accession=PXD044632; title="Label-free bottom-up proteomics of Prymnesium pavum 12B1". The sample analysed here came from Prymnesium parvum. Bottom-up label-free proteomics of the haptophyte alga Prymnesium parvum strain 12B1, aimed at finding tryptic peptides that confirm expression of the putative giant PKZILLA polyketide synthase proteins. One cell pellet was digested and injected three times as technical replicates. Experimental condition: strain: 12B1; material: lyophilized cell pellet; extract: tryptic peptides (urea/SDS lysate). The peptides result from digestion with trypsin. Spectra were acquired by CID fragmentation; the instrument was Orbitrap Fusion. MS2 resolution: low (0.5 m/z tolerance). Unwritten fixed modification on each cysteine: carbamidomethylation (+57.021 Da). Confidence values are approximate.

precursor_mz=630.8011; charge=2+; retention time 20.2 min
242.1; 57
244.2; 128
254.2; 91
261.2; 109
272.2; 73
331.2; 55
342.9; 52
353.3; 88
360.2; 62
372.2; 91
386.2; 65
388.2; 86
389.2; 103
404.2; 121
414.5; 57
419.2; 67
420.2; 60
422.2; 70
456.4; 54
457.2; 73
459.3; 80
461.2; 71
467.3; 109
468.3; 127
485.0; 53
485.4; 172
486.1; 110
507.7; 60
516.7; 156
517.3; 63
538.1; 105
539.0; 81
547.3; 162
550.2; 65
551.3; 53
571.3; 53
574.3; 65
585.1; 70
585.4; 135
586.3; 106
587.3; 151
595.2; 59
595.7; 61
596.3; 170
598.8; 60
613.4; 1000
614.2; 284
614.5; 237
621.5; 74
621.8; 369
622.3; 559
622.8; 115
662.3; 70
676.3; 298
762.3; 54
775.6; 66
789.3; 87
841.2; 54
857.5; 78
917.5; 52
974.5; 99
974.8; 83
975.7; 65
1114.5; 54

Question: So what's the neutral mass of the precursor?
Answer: Computed: 1259.588 Da. Method: (m/z − 1.00728) × 2.

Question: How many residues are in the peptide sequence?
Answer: Residue count: 12.

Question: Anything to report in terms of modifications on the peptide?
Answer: No.

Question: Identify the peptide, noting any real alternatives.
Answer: GQTGQISNACPK
Confidence in the match: 0.99
Lower-ranked matches: -

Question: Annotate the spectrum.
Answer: 244.2 is y2; 404.2 is y3; 457.2 is y4-H2O; 459.3 is y8++; 571.3 is y5-H2O; 585.4 is b6; 622.3 is p-H2O++; 676.3 is y6; 789.3 is y7; 857.5 is b9; 917.5 is y8; 974.5 is y9; 1114.5 is b11